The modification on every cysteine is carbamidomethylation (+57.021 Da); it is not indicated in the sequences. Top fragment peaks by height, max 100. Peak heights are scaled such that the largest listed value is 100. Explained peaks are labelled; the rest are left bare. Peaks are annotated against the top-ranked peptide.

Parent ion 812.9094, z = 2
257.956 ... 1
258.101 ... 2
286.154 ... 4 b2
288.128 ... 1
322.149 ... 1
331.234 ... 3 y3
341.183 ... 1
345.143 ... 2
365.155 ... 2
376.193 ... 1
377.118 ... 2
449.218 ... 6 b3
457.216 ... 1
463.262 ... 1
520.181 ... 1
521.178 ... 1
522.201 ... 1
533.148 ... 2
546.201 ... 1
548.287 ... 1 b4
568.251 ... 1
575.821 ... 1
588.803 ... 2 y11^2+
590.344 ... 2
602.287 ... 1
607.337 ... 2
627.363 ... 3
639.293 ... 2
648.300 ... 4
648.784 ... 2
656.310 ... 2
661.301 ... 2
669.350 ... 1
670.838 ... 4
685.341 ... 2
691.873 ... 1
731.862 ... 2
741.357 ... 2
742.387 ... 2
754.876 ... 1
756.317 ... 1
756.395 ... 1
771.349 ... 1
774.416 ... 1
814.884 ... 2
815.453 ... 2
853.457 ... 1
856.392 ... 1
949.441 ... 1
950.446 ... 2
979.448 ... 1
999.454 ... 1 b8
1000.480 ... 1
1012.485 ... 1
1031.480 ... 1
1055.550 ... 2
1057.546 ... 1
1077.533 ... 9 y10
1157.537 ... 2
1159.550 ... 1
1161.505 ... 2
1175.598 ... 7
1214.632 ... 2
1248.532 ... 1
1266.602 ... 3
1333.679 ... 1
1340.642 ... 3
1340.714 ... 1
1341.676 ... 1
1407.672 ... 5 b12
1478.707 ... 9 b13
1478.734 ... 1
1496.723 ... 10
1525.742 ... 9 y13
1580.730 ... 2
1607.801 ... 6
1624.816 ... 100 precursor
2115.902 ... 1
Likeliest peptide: VWYVSNIDGTHIAK, carrying a sodium ion in place of a proton (+21.982 Da) at an undetermined site
Posterior probability: 90%
Observed mass: 1623.804 Da

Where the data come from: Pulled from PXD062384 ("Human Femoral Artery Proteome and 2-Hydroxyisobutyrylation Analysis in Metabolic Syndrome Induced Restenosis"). The material is from Homo sapiens. Peptides were generated by digestion with trypsin. Measurements were performed with timsTOF Pro as the instrument. Multiply charged fragments may be listed at their singly charged m/z, since the data were charge-deconvoluted.